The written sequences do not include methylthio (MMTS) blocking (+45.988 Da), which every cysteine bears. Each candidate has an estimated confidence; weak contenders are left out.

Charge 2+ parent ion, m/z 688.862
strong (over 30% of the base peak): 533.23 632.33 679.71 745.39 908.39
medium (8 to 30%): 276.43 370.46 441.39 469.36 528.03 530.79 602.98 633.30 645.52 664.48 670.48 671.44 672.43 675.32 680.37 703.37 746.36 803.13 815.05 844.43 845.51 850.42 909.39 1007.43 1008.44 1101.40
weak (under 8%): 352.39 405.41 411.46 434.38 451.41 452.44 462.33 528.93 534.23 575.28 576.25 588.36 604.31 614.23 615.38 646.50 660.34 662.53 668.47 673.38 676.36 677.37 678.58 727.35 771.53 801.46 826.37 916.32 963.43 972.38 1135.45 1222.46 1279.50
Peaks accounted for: 469.36 b5+; 533.23 y4+; 534.23 y4+ isotope; 602.98 y10-H2O++; 604.31 a6+; 632.33 y5+ or b6+; 679.71 precursor-H2O++; 745.39 y6+; 746.36 y6+ isotope; 826.37 b8-H2O+; 844.43 b8+; 908.39 y7+; 909.39 y7+ isotope; 972.38 b9+; 1007.43 y8+; 1008.44 y8+ isotope
Peptide candidates:
* PGSQVYLVQETR	0.99
Mods: none | Molecular formula: C60H97N17O20 | Calculated monoisotopic mass: 1375.7096 Da | Share of listed intensity explained: 53% | Bond coverage: 5 of 11 | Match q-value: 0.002 | From protein: Myosin tail domain-containing protein (BEMITA_LOCUS10627, A0A9P0ADE7) | Protein positions: 614-625 | Species: Bemisia tabaci | Neutral mass: 1375.709 Da | Peptide ends: one end was not made by the enzyme | Residues whose order the peaks leave open: P1-Q4, L7-V8, E10-R12

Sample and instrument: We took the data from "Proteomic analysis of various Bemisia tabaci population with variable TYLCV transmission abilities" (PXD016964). Sample from Bemisia tabaci. Recorded for this sample: material: whole adult insects; medium: cotton seedlings. The protease here was trypsin. Acquisition was done on LTQ Orbitrap Velos. Fragment tolerance: 0.5 m/z.